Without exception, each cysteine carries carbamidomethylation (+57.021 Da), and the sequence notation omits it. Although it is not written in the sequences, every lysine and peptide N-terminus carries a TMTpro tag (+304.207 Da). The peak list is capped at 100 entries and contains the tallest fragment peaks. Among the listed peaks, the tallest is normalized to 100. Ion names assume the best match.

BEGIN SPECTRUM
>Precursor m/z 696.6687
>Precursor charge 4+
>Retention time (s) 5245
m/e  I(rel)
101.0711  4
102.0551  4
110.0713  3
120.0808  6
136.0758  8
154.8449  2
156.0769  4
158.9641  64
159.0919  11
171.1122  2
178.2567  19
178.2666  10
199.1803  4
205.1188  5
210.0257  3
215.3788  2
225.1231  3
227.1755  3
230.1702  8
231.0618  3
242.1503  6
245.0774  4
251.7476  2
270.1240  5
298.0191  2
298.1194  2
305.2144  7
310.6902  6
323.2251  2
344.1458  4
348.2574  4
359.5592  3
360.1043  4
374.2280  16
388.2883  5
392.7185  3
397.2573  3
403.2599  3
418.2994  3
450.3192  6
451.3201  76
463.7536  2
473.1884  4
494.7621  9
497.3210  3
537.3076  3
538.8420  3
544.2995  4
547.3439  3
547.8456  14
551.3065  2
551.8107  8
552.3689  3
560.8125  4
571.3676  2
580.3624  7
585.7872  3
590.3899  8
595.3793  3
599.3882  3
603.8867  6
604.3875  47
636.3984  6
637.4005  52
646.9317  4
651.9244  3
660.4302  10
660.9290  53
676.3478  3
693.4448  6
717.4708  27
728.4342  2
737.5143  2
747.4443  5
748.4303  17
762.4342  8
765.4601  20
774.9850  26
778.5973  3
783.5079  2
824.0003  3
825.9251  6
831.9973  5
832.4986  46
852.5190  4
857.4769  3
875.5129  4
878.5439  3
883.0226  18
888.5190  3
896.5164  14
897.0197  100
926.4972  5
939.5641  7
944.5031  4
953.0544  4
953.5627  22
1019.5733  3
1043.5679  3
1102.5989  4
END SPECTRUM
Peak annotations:
b10²⁺: 897.0197
y1: 451.3201
b6²⁺: 660.9290
y2: 637.4005
b5²⁺: 604.3875
b9²⁺: 832.4986
b7²⁺: 717.4708
b8²⁺: 774.9850
b11²⁺: 953.5627
y3: 765.4601
y3-NH3: 748.4303
b4²⁺: 547.8456
W immonium: 159.0919
whole tag: 305.2144
y2-NH3²⁺: 310.6902
internal IQ: 242.1503
y3-H2O: 747.4443
Q immonium: 101.0711
internal II-CO: 199.1803
internal DE: 245.0774
E immonium: 102.0551
internal LDDE: 473.1884
internal DDE: 360.1043
internal LDD: 344.1458
b4-H2O²⁺: 538.8420
internal DD: 231.0618
y4: 878.5439
b3²⁺: 497.3210
internal II: 227.1755
b5-H2O²⁺: 595.3793
b6-H2O²⁺: 651.9244
b1: 737.5143
What it could be:
  KQQTIILDDELIQWK | almost certain
Mods: only the fixed ones; Chemical formula: C109[13C]21H214N24[15N]6O35; Error: +1.5 ppm; Explained intensity: 60%; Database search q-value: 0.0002; Neutral mass: 2782.646 Da; Stretches of unproven order: none

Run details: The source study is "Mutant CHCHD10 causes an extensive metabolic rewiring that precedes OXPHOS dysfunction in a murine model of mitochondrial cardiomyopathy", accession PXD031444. Derived from Mus musculus. Digestion protease: trypsin. Instrument and fragmentation method: Orbitrap Fusion Lumos, HCD.